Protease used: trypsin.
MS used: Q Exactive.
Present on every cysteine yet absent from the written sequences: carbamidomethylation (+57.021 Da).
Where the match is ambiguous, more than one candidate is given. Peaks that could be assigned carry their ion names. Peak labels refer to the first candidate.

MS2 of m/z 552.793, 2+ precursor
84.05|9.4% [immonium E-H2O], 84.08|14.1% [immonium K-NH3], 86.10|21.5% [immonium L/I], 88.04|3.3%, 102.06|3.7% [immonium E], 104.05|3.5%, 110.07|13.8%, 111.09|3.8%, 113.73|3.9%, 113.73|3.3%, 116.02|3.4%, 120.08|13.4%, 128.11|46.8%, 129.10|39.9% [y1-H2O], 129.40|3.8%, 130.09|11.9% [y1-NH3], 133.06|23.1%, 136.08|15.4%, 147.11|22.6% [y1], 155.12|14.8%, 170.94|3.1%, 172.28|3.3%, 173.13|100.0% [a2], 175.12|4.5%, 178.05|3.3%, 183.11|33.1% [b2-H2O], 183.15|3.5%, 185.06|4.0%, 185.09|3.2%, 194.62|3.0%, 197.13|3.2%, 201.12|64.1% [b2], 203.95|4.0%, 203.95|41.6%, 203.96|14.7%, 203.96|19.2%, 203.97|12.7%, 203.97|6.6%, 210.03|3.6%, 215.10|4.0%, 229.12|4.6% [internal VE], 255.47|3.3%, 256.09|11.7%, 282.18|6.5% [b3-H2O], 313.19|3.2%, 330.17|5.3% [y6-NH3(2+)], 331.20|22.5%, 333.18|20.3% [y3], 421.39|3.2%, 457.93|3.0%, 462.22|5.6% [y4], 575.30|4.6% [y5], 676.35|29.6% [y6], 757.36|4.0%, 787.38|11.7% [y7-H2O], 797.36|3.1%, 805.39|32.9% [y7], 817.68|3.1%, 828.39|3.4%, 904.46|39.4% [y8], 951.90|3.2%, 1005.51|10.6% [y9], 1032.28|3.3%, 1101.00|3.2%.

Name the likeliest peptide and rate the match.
{"VTVETLEGEK": 0.99}